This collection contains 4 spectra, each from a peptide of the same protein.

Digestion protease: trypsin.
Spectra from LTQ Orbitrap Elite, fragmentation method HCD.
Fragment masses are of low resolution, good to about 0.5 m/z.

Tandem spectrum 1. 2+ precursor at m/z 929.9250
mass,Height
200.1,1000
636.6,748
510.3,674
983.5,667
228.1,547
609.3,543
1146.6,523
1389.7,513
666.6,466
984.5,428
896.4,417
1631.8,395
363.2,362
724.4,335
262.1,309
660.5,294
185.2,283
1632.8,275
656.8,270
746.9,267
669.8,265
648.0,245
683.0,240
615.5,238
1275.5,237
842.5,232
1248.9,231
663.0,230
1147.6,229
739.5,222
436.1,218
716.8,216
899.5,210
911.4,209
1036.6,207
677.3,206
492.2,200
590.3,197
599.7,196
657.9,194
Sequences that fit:
1. NIGNANEYSTADVFTDK (near certain, 99%)
Peak identities: y2 (262.1) | y3 (363.2) | y4 (510.3) | y5 (609.3) | y6 (724.4) | y8 (896.4) | y9 (983.5) | y10 (1146.6) | y11 (1275.5) | y12 (1389.7) | y15 (1631.8) | b2 (228.1) | a2 (200.1) | a10 (1036.6) | y9++ or y4-H2O (492.2) | y9 iso1 (984.5) | y10 iso1 (1147.6) | y15 iso1 (1632.8)

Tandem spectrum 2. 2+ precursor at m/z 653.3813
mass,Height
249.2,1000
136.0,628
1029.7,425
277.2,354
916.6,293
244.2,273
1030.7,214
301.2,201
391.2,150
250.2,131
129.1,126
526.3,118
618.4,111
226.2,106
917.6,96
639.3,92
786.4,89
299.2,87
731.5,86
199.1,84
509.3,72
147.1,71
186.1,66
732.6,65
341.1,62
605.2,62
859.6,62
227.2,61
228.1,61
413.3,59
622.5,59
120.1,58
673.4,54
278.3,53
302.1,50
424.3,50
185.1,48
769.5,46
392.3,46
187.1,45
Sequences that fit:
1. YILGQINIFPK (near certain, 99%)
Peak identities: y1 (147.1) | y2 (244.2) | y3 (391.2) | y5 (618.4) | y6 (731.5) | y7 (859.6) | y8 (916.6) | y9 (1029.7) | b2 (277.2) | y1-H2O (129.1) | y2-H2O (226.2) | a2 (249.2) | imm. F (120.1) | y3 iso1 (392.3) | y8 iso1 (917.6) | y9 iso1 (1030.7)

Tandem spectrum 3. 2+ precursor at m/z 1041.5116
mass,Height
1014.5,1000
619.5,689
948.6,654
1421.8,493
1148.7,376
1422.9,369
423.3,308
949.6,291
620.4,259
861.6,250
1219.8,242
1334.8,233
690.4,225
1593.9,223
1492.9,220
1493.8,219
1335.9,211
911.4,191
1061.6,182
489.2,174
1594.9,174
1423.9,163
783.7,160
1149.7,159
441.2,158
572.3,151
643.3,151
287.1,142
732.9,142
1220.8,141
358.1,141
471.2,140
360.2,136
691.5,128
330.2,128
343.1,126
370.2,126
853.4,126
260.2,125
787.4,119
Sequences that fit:
1. AMTGGATASDASISGNAPVYLK (near certain, 99%)
Peak identities: y2 (260.2) | y3 (423.3) | y5 (619.5) | y6 (690.4) | y8 (861.6) | y9 (948.6) | y10 (1061.6) | y11 (1148.7) | y12 (1219.8) | y13 (1334.8) | y14 (1421.8) | y15 (1492.9) | y16 (1593.9) | b6 (489.2) | b4-H2O (343.1) | b6-H2O (471.2) | b7-H2O (572.3) | b8-H2O (643.3) | y5 iso1 (620.4) | y6 iso1 (691.5) | y9 iso1 (949.6) | y11 iso1 (1149.7) | y12 iso1 (1220.8) | y13 iso1 (1335.9) | y14 iso1 (1422.9) | y15 iso1 (1493.8) | y16 iso1 (1594.9)

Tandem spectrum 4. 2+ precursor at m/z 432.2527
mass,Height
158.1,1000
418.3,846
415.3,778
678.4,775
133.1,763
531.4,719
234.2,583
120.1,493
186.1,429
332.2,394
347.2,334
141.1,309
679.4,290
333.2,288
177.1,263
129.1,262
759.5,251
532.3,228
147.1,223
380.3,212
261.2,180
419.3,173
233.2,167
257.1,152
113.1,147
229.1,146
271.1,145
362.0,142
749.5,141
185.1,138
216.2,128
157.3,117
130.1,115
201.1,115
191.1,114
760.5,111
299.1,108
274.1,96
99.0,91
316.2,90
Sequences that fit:
1. NAFIALSK (near certain, 99%)
Peak identities: y1 (147.1) | y2 (234.2) | y3 (347.2) | y4 (418.3) | y5 (531.4) | y6 (678.4) | y7 (749.5) | b2 (186.1) | b3 (333.2) | y1-H2O (129.1) | y2-H2O (216.2) | b3-NH3 (316.2) | a2 (158.1) | imm. F (120.1) | y4 iso1 (419.3) | y5 iso1 (532.3) | y6 iso1 (679.4)

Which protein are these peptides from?
cellulase (Ccel_2442, B8I606, Ruminiclostridium cellulolyticum).

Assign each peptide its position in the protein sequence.
NIGNANEYSTADVFTDK (47-63), NAFIALSK (123-130), AMTGGATASDASISGNAPVYLK (140-161), YILGQINIFPK (856-866).

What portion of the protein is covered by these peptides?
Of the 870 residues in the protein, the peptides cover 58, or 7%.